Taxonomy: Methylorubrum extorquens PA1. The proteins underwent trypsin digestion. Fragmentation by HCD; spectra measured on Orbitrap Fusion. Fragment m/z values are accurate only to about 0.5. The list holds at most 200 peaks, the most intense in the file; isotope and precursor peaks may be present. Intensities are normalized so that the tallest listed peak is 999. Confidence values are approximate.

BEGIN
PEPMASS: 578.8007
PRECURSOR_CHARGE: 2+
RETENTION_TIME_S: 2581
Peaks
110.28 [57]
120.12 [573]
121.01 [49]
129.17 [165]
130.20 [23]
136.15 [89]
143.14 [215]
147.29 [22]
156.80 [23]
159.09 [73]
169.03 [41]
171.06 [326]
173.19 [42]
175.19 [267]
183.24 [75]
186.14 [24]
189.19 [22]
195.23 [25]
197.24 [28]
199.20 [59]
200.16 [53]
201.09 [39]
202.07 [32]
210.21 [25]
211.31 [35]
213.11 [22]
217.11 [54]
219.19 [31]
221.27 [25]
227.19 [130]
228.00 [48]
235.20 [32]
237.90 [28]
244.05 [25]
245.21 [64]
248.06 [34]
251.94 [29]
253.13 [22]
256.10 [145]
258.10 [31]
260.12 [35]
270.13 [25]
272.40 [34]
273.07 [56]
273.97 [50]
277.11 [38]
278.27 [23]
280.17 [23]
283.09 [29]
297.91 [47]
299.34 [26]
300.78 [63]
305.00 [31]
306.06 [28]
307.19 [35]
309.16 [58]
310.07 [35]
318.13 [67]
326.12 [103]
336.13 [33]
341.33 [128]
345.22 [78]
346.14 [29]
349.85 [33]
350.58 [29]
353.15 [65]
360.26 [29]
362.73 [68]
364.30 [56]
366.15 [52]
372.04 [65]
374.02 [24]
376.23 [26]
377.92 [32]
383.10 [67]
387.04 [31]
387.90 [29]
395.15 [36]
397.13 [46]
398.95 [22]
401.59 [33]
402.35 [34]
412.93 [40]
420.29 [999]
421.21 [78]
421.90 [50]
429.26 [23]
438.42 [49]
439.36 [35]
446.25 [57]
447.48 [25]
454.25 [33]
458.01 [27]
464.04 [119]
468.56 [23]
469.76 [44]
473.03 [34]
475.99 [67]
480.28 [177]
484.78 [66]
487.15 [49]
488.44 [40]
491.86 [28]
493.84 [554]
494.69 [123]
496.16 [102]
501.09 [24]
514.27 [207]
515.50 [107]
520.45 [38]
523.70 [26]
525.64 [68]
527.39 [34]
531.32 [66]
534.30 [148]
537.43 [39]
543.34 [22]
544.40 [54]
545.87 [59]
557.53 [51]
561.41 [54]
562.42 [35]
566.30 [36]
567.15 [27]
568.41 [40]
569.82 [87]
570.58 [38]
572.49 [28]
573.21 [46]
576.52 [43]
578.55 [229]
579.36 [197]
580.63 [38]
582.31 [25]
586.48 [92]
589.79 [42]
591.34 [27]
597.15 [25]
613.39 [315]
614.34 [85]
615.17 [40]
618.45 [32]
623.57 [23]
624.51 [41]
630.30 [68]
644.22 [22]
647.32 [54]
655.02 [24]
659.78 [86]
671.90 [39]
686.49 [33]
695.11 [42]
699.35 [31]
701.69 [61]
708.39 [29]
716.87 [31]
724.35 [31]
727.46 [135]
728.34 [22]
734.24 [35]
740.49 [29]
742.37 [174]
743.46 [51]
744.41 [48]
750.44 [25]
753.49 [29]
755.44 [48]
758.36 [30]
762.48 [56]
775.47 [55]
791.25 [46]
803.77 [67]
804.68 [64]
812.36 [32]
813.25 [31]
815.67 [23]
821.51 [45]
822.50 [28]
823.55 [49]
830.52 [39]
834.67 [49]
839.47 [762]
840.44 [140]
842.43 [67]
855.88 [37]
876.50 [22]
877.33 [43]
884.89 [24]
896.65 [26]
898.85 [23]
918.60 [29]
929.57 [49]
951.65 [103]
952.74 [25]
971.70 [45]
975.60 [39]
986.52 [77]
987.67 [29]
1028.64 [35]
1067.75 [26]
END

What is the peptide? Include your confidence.
AVFPEVMAHR - high, 99%

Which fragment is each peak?
- y7++, 420.29
- y7, 839.47
- immonium F, 120.12
- y8++, 493.84
- b2, 171.06
- y5, 613.39
- y1, 175.19
- a2, 143.14
- y4, 514.27
- y6, 742.37
- y9-H2O++, 534.30
- y7 13C, 840.44
- prec-H2O++, 569.82
- y5 13C, 614.34
- y8, 986.52
- b5, 544.40
- y6 13C, 743.46
- y8 13C, 987.67

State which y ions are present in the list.
y1, y4, y5, y6, y7 and y8.

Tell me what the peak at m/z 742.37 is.
You are looking at y6 at m/z 742.37, which corresponds to the last 6 residues (EVMAHR), charge 1+.

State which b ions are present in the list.
b2 and b5.

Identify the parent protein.
MxaR protein, predicted ATPase (mxaR, A0A2N9AKL9), residues 305 to 314; the same sequence is also encoded elsewhere (other genes: 1).